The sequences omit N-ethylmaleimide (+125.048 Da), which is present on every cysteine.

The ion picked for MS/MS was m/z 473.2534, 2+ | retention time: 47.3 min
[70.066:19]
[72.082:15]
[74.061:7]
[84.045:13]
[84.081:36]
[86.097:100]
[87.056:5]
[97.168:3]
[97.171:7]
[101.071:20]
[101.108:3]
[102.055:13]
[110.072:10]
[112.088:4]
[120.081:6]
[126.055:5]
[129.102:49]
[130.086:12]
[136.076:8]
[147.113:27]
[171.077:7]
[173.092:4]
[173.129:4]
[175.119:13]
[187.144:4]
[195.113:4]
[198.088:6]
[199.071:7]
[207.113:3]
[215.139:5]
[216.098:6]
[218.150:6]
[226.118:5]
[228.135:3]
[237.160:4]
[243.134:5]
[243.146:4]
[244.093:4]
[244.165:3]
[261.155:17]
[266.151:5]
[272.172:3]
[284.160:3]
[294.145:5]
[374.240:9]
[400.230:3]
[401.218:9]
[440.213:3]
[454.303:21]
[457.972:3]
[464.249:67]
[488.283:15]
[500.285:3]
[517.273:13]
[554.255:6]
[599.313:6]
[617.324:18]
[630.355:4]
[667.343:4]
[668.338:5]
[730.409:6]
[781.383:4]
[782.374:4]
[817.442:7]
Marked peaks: 86.097: immonium L/I | 464.249: parent-H2O++ | 129.102: y1-H2O | 84.081: immonium K-NH3 | 147.113: y1 | 101.071: a1 | 617.324: y5 | 261.155: y2 | 488.283: y4 | 84.045: immonium E-H2O | 102.055: immonium E | 130.086: y1-NH3 | 374.240: y3 | 817.442: y7 | 199.071: b2-NH3 | 730.409: y6 | 198.088: b2-H2O | 216.098: b2 | 599.313: y5-H2O | 554.255: b5-H2O | 215.139: int. LE-CO | 243.134: int. LE | 87.056: immonium N | 244.093: int. EN | 667.343: b6-H2O | 781.383: b7-H2O | 782.374: b7-NH3 | 243.146: y2-H2O | 440.213: b4-H2O | 228.135: int. NL | 101.108: immonium K
Ranking:
  QSLENLNK | near certain
Modifications: none; Elemental formula: C39H68N12O15; Matched intensity: 69%; Backbone bonds with an ion: 7 of 7; Observed mass: 944.492 Da; Residues the ladder does not order: none

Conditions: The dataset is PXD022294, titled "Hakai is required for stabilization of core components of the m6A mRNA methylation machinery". The sample originates from Drosophila melanogaster. Peptides were produced with trypsin as the protease. The fragmentation method was HCD, and the measurements were made on Q Exactive Plus.